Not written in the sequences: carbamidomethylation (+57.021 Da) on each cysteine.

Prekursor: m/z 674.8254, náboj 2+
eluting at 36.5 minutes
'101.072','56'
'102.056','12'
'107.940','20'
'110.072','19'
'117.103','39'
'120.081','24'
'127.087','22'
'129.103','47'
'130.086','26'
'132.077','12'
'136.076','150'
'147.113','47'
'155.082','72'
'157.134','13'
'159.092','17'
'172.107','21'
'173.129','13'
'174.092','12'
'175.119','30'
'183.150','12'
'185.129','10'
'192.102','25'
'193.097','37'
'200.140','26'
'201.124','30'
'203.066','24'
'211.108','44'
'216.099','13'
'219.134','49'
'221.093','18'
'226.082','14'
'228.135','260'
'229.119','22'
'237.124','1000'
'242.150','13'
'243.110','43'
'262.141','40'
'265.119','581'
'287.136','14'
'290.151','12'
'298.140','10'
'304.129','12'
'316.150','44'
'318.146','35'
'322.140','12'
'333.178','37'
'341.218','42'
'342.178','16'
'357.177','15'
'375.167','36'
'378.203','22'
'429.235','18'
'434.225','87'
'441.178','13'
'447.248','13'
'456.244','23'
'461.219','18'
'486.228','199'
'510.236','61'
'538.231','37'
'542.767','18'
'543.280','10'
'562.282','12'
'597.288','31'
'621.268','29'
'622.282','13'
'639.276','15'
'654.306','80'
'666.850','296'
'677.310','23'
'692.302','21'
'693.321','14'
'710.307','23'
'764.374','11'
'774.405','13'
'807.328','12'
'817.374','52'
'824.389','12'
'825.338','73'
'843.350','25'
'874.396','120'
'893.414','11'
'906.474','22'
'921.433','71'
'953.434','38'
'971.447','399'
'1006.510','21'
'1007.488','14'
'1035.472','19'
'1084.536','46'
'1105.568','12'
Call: TYLPGYGYTADK, 99%
PTMs: none; Calculated monoisotopic mass: 1347.6347 Da; Precursor mass error: +1.2 ppm; Matched intensity: 64%; Bond coverage: 10 of 11; Observed mass: 1347.636 Da
Fragment assignments: 127.087 internal-PG-28, 129.103 y1-18, 130.086 y1-17, 136.076 immonium Y, 147.113 y1, 155.082 internal-PG, 193.097 internal-GY-28, 221.093 internal-GY, 237.124 a2, 262.141 y2, 265.119 b2, 304.129 internal-GYT-18, 316.150 y3-17, 318.146 internal-PGY, 322.140 internal-GYT, 333.178 y3, 375.167 internal-PGYG, 378.203 b3, 434.225 y4, 441.178 internal-GYGY, 486.228 y9(2+), 538.231 internal-PGYGY, 542.767 y10(2+), 597.288 y5, 639.276 internal-PGYGYT, 654.306 y6, 817.374 y7, 874.396 y8, 953.434 y9-18, 971.447 y9, 1084.536 y10

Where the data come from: Digest: trypsin. MS/MS fragmentation: HCD.